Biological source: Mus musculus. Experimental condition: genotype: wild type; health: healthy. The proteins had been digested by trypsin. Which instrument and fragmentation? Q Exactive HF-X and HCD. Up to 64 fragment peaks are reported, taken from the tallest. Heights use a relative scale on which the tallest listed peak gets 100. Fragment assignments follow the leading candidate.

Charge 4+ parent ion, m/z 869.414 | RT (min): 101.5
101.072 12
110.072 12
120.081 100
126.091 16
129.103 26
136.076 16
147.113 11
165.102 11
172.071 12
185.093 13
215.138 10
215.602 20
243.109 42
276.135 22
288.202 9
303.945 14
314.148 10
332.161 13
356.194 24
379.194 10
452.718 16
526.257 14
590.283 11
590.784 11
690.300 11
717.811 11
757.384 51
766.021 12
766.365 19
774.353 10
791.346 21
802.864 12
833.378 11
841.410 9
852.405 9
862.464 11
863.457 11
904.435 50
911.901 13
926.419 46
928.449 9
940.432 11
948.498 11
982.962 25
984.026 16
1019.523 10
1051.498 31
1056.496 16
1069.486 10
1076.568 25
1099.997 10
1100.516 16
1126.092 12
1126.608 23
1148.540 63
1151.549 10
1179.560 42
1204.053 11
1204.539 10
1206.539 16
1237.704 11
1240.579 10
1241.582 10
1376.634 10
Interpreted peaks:
y1 +K 147.113
y8 940.432
y9 +E 1069.486
y10 +H 1206.539
y12 +GI 1376.634
y17^2 926.419
y18^2 +I 982.962
y19^2 +F 1056.496
y20^2 +S 1099.997
y21^2 +P 1148.540
y21^3 766.021
b5 690.300
b6 +T 791.346
b7 +L 904.435
b7^2 452.718
b8 +F 1051.498
b8^2 526.257
b9 +Q 1179.560
b9^2 590.283
y1-H2O 129.103
y22-NH3^2 1204.053
internal-PS 185.093
internal-TL 215.138
internal-FQ 276.135
internal-PSF-H2O 314.148
internal-PSF 332.161
imm. Q 101.072
imm. H 110.072
imm. F 120.081
imm. Y 136.076
b9^2+i 590.784
Candidate peptides:
- FRC(cam)PETLFQPSFIGMESAGIHETTYN(-nh3)SIMK: less likely
Observed mass: 3473.627 Da